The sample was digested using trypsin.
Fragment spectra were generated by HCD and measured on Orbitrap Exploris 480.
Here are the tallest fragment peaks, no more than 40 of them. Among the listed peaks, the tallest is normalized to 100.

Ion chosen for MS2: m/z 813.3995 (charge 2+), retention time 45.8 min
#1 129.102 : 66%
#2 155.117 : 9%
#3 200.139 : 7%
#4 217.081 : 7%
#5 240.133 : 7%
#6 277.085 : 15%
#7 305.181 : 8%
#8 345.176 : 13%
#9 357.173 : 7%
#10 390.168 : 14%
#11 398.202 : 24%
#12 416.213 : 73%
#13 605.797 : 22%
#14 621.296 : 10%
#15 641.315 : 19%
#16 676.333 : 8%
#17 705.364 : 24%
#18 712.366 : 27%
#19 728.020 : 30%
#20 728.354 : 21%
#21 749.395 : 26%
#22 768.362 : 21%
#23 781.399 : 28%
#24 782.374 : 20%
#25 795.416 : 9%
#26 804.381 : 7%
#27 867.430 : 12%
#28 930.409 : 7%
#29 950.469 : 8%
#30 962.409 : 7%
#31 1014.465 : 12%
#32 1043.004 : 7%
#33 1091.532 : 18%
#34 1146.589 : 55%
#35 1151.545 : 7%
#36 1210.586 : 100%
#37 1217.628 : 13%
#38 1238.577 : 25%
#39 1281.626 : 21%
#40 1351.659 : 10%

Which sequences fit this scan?
1) SEKAPVM(ox)VFSGTNSR | confident, 99%

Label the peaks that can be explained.
200.139 -> int(KA), 217.081 -> b2, 345.176 -> b3, 398.202 -> b4-H2O, 416.213 -> b4, 605.797 -> y11 2+, 621.296 -> y6, 641.315 -> y12 2+, 705.364 -> y13 2+, 768.362 -> y7, 781.399 -> prec-CH4SO 2+, 867.430 -> y8, 950.469 -> y9-CH4SO, 1014.465 -> y9, 1146.589 -> y11-CH4SO, 1210.586 -> y11, 1217.628 -> y12-CH4SO, 1281.626 -> y12
Apparently also in the isolation window: M(ox)EISNTSHPFYTGK/2 at m/z 814.37, with 277.085 -> b2, 305.181 -> y3, 390.168 -> b3, 712.366 -> y6, 1151.545 -> y10, 1238.577 -> y11, 1351.659 -> y12